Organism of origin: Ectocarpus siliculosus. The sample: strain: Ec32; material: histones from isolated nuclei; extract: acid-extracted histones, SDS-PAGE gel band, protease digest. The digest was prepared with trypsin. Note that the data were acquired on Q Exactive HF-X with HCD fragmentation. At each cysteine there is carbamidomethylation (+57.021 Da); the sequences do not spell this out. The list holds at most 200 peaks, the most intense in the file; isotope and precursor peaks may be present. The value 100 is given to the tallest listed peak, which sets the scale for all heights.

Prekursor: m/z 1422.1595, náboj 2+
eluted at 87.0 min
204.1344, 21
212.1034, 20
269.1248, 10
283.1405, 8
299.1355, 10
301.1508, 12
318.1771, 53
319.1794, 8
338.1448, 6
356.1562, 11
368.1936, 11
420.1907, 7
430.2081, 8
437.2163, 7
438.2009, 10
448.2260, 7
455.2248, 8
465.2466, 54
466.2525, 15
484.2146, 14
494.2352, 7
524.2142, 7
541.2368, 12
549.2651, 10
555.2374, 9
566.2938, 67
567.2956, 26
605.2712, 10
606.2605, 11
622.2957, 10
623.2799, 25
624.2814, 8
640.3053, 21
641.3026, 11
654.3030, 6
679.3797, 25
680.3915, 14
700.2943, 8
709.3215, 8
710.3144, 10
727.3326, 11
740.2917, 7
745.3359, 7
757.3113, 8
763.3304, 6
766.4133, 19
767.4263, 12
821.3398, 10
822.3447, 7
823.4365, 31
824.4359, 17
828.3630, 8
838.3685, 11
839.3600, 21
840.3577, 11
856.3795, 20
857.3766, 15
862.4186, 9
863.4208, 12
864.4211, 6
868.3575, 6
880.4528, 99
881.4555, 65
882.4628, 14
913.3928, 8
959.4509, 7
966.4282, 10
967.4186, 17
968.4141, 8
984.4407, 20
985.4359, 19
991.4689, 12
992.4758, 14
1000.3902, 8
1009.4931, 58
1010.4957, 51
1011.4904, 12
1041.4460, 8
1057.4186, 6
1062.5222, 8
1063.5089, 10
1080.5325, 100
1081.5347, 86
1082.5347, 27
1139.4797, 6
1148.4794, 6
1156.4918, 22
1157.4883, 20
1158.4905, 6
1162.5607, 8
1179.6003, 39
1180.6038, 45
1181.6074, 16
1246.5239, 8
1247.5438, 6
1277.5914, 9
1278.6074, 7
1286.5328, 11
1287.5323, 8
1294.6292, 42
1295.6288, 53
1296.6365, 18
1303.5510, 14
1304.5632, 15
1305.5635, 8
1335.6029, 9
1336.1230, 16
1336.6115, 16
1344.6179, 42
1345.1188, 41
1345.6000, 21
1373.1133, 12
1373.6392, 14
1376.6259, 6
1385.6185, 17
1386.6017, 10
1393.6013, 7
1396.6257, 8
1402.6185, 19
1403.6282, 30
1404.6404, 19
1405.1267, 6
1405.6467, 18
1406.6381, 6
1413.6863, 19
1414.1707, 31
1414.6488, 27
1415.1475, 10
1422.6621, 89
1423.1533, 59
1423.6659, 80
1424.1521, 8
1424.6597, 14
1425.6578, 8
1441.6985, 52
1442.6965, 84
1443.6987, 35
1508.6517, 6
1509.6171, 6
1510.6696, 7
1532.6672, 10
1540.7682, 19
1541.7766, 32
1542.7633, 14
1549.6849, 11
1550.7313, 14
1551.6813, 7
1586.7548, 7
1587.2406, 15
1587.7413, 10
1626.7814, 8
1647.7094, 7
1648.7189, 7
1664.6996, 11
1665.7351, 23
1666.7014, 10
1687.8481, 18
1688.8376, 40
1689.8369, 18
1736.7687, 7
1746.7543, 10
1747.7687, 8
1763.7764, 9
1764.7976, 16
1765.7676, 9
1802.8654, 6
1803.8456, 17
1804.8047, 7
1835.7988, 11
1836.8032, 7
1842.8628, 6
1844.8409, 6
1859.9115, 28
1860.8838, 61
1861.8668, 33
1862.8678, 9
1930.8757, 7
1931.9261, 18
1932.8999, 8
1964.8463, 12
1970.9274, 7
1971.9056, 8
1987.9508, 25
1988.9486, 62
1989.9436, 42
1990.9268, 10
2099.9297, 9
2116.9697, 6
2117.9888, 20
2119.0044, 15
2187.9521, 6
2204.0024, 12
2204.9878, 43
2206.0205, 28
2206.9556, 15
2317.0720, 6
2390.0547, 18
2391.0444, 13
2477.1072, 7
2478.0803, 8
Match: VGPNSGQSEGAGDFVFDVAEGGSLTFNGK (0.98)
Modifications: none
Intensity explained: 59%
Taxon: Ectocarpus siliculosus
Marked peaks:
m/z 204.1344: y2
m/z 212.1034: int. PN
m/z 269.1248: int. GPN
m/z 299.1355: int. PNS
m/z 301.1508: y3-NH3
m/z 318.1771: y3
m/z 319.1794: y3 iso1
m/z 356.1562: int. GPNS
m/z 368.1936: b4
m/z 420.1907: int. TFNG
m/z 437.2163: b5-H2O
m/z 438.2009: b5-NH3
m/z 448.2260: y4-NH3
m/z 455.2248: b5
m/z 465.2466: y4
m/z 466.2525: y4 iso1
m/z 484.2146: int. PNSGQ
m/z 494.2352: b6-H2O
m/z 549.2651: y5-NH3
m/z 566.2938: y5
m/z 567.2956: y5 iso1
m/z 622.2957: b7-H2O
m/z 623.2799: b7-NH3
m/z 624.2814: b7-NH3 iso1
m/z 640.3053: b7
m/z 641.3026: b7 iso1
m/z 679.3797: y6
m/z 709.3215: b8-H2O
m/z 710.3144: b8-NH3
m/z 727.3326: b8
m/z 766.4133: y7
m/z 823.4365: y8
m/z 824.4359: y8 iso1
m/z 838.3685: b9-H2O
m/z 839.3600: b9-NH3
m/z 840.3577: b9-NH3 iso1
m/z 856.3795: b9
m/z 857.3766: b9 iso1
m/z 863.4208: y9-NH3
m/z 864.4211: y9-NH3 iso1
m/z 880.4528: y9
m/z 881.4555: y9 iso1
m/z 882.4628: y9 iso2
m/z 913.3928: b10
m/z 966.4282: b11-H2O
m/z 967.4186: b11-NH3
m/z 968.4141: b11-NH3 iso1
m/z 984.4407: b11
m/z 985.4359: b11 iso1
m/z 991.4689: y10-H2O
m/z 992.4758: y10-NH3
m/z 1009.4931: y10
m/z 1010.4957: y10 iso1
m/z 1011.4904: y10 iso2
m/z 1041.4460: b12
m/z 1062.5222: y11-H2O
m/z 1063.5089: y11-NH3
m/z 1080.5325: y11
m/z 1081.5347: y11 iso1
m/z 1082.5347: y11 iso2
m/z 1139.4797: b13-NH3
m/z 1156.4918: b13
m/z 1157.4883: b13 iso1
m/z 1158.4905: b13 iso2
m/z 1162.5607: y12-NH3
m/z 1179.6003: y12
m/z 1180.6038: y12 iso1
m/z 1181.6074: y12 iso2
m/z 1277.5914: y13-NH3
m/z 1286.5328: b14-NH3
m/z 1287.5323: b14-NH3 iso1
m/z 1294.6292: y13
m/z 1295.6288: y13 iso1
m/z 1296.6365: y13 iso2
m/z 1303.5510: b14
m/z 1304.5632: b14 iso1
m/z 1305.5635: b14 iso2
m/z 1335.6029: y27-NH3++
m/z 1385.6185: b15-NH3
m/z 1402.6185: b15
m/z 1403.6282: b15 iso1
m/z 1404.6404: b15 iso2
m/z 1405.6467: b15 iso3
m/z 1441.6985: y14
m/z 1442.6965: y14 iso1
m/z 1443.6987: y14 iso2
m/z 1532.6672: b16-NH3
m/z 1540.7682: y15
m/z 1541.7766: y15 iso1
m/z 1549.6849: b16
m/z 1647.7094: b17-NH3
m/z 1648.7189: b17-NH3 iso1
m/z 1664.6996: b17
m/z 1687.8481: y16
m/z 1746.7543: b18-NH3
m/z 1747.7687: b18-NH3 iso1
m/z 1763.7764: b18
m/z 1802.8654: y17
m/z 1842.8628: y18-NH3
m/z 1859.9115: y18
m/z 1970.9274: y20-NH3
m/z 1987.9508: y20
m/z 2099.9297: y21-NH3
m/z 2116.9697: y21
m/z 2204.0024: y22